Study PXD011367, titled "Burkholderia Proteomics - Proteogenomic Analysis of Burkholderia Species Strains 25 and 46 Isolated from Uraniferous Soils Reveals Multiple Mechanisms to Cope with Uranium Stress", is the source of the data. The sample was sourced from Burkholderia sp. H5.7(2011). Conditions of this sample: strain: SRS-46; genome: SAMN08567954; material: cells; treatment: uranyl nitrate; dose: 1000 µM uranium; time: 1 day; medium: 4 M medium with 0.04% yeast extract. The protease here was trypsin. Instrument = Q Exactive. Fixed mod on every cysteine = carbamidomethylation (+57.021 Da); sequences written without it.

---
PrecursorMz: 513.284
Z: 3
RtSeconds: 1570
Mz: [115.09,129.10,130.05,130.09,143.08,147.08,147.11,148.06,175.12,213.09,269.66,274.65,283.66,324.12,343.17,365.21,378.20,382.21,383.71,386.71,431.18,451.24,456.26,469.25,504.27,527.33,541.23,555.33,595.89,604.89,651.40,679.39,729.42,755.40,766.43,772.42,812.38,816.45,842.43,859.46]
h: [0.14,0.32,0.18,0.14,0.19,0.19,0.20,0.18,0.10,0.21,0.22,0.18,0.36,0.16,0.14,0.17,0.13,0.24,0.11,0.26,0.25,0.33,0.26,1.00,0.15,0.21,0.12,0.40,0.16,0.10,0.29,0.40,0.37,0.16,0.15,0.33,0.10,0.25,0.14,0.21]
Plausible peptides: {"NRPTPISPK[+43.0058]EVEK": 0.90}
Modifications: carbamylation on K9 | Molecular formula: C66H112N20O22 | Calculated mass: 1536.8260 Da | Intensity explained: 51% | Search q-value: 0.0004 | Neutral mass: 1536.830 Da | Residues the ladder does not order: N1-T4, P8-K9, E10-E12
What each peak is: 129.10 y1-H2O, 130.09 y1-NH3, 147.11 y1, 274.65 b5-H2O(2+), 283.66 b5(2+), 378.20 y6-NH3(2+), 383.71 b7(2+), 386.71 y6(2+), 451.24 b4-H2O, 469.25 b4, 504.27 y4, 651.40 a6, 679.39 b6, 755.40 y6-NH3, 772.42 y6, 842.43 y7-NH3, 859.46 y7